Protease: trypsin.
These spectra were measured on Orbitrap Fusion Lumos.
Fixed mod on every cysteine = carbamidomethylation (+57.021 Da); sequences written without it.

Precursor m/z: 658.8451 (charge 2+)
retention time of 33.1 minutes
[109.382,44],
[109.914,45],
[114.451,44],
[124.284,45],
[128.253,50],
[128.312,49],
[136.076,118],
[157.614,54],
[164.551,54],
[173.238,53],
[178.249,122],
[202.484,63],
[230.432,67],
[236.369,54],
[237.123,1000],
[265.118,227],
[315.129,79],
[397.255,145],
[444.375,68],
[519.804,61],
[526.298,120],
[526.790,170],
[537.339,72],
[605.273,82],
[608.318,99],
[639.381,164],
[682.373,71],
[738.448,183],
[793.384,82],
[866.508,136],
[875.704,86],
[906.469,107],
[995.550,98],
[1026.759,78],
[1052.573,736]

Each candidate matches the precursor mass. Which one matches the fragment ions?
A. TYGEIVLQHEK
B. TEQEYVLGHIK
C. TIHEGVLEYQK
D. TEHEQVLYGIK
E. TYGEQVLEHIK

Option E, TYGEQVLEHIK. b and y ions matched: 6 for A, 2 for B, 1 for C, 1 for D and 10 for E.

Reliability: almost certain
Annotated peaks:
a2	237.123
y9	1052.573
b2	265.118
y6	738.448
y9(2+)	526.790
y5	639.381
y3	397.255
y7	866.508
y4	526.298
Imm-Y	136.076
y10(2+)	608.318
y8	995.550
GEQ internal	315.129